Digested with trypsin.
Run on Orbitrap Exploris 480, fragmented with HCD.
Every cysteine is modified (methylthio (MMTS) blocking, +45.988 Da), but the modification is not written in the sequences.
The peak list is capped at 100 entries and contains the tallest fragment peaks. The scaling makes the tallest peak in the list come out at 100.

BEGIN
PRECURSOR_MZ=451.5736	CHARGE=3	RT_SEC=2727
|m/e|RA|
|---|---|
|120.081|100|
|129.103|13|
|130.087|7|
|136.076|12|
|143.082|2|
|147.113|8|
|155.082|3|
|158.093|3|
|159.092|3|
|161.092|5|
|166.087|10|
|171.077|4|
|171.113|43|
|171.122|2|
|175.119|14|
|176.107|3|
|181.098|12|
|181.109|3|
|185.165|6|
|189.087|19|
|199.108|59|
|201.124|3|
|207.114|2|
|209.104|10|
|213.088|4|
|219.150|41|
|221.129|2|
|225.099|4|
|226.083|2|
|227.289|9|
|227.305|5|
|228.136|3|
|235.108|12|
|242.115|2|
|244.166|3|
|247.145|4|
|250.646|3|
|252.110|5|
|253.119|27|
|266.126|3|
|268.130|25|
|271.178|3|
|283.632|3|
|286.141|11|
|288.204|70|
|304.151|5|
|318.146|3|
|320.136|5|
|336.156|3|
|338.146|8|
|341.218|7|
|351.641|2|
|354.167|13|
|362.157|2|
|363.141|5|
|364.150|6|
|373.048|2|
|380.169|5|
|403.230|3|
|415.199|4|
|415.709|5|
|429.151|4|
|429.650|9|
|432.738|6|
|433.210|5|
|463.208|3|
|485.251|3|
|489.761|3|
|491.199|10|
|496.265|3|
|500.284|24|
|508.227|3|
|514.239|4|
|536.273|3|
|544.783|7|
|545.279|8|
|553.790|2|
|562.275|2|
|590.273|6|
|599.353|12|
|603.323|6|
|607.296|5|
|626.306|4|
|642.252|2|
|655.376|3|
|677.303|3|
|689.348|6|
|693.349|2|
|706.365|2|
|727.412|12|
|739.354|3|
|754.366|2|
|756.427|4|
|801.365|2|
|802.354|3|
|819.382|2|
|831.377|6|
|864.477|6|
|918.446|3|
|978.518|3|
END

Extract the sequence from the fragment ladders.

The neutral mass is 1351.699 Da for the 3+ precursor at m/z 451.5736.

Reading from the C-terminal end, the y series starts at water plus a proton (19.018):
y1 175.119: +156.101 = R
y2 288.204: +113.085 = L/I
y3 403.230: +115.026 = D
y4 500.284: +97.054 = P
y5 599.353: +99.069 = V
y6 727.412: +128.059 = Q
y7 864.477: +137.065 = H
y8 978.518: +114.041 = N
The gap from the last y ion to the whole peptide (MH+) is 374.19, which corresponds to a gap (residues unknown)

The b-ion series, read from the N-terminus, with a start of 1.007 (one proton):
b2 247.145: +246.138 = a gap (could be F + V, in either order)
b ion 626.306: +379.161 = a gap (residues unknown)
b ion 754.366: +128.060 = Q

The complement of y 978.518 lies 128.05 from b 247.145: Q

Reading, N- to C-terminus: [246.138]QNHQVPDLR (unresolved stretches are given as masses). Read L as L or I.

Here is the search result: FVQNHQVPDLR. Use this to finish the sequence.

246.138 = FV (calculated 246.137)
Calculated mass 1351.700 Da; observed 1351.699 Da.

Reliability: very high
Fragment annotation:
  120.081 Imm-F
  158.093 y1-17
  175.119 y1
  219.150 a2
  247.145 b2
  250.646 y4^2
  271.178 y2-17
  288.204 y2
  380.169 internal QNH
  403.230 y3
  432.738 y7^2
  489.761 y8^2
  500.284 y4
  508.227 internal QNHQ
  544.783 y9-18^2
  545.279 y9-17^2
  553.790 y9^2
  599.353 y5
  603.323 y10^2
  626.306 b5
  727.412 y6
  754.366 b6
  864.477 y7
  978.518 y8